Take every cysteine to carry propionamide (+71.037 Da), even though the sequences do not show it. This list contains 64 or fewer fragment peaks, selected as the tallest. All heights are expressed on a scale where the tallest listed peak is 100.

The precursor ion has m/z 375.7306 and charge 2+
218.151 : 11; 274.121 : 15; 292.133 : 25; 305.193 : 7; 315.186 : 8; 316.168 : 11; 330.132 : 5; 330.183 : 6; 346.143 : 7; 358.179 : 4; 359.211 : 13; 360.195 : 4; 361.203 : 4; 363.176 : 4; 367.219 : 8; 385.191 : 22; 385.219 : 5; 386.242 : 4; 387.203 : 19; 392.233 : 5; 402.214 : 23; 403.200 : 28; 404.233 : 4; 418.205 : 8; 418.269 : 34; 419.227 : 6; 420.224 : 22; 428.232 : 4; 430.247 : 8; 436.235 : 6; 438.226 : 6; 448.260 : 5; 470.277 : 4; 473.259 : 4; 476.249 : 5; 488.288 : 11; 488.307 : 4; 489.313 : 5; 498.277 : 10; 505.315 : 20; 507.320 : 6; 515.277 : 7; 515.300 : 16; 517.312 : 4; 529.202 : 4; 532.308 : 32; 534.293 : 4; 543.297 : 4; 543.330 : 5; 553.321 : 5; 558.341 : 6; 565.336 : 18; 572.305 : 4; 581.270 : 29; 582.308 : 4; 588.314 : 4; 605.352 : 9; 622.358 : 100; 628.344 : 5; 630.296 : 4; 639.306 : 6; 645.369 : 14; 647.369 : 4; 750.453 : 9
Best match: KGFSIAK
Estimated probability: 98%
PTMs: none
Error: +4.1 ppm
Intensity explained: 48%
Bonds covered: 5 of 6
Observed mass: 749.447 Da
Order taken from the database: A6-K7
Annotation:
y2	218.15
internal GFS-H2O	274.12
internal GFS	292.13
a3	305.19
b3-H2O	315.19
b3-NH3	316.17
precursor-NH3²⁺	367.22
a4	392.23
b4-H2O	402.21
b4-NH3	403.20
y4	418.27
b4	420.22
b5-H2O	515.30
y5	565.34
y6	622.36
precursor	750.45

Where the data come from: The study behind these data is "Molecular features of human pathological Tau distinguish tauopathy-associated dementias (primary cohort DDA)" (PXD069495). Sample: Homo sapiens. Recorded for this sample: material: cerebral cortex; clinical group: Alzheimer disease; extract: sarkosyl-insoluble fraction. Digest: trypsin. Mass spectrometer used: timsTOF Pro.